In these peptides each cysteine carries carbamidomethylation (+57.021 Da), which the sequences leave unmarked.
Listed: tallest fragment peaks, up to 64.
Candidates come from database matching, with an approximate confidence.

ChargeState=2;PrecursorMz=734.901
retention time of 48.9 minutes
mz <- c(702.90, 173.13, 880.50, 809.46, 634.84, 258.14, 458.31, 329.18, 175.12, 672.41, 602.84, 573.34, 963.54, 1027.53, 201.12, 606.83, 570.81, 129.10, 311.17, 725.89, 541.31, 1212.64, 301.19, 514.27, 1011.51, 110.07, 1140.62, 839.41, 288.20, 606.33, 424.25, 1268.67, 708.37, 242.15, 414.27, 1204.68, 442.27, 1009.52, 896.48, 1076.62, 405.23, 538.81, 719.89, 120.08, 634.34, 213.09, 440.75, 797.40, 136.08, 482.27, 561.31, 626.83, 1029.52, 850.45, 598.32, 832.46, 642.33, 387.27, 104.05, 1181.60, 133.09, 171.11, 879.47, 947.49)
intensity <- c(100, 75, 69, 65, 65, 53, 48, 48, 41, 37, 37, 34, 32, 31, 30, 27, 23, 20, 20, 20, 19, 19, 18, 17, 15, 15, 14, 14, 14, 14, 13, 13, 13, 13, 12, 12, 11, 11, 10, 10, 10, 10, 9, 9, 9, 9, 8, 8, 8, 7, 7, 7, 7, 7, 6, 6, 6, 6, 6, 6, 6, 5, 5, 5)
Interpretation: SIGALM[+15.9949]AHVDAVIR (very strong, 99%)
Mods: oxidation on M6
Calculated monoisotopic mass: 1467.7868 Da
Protein match: Prolyl hydroxylase EGLN2 (EGLN2, Q96KS0)
Ion assignments: 104.05 immonium M, 110.07 immonium H, 171.11 int. IG, 173.13 a2, 175.12 y1, 201.12 b2, 242.15 int. IGA, 258.14 b3, 288.20 y2, 301.19 a4, 311.17 b4-18, 329.18 b4, 387.27 y3, 405.23 y7^2+, 414.27 a5, 424.25 b5-18, 440.75 y8^2+, 442.27 b5, 458.31 y4, 482.27 y9-64^2+, 514.27 y9^2+, 538.81 y10-64^2+, 570.81 y10^2+, 573.34 y5, 602.84 y12-64^2+, 606.33 y11^2+, 634.84 y12^2+, 642.33 b7-18, 672.41 y6, 702.90 prec-64^2+, 725.89 prec-18^2+, 797.40 b8, 809.46 y7, 832.46 b9-64, 880.50 y8, 947.49 b10-64, 963.54 y9-64, 1009.52 y9-18, 1027.53 y9, 1076.62 y10-64, 1140.62 y10, 1181.60 b12, 1204.68 y12-64, 1268.67 y12

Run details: The sample under study is from Homo sapiens. The sample: strain: HEK293T; medium: DMEM with 10% fetal calf serum and 2 mM glutamine; method: Q Exactive, HCD, label-free. Protease: trypsin. Ion dissociation was performed by HCD.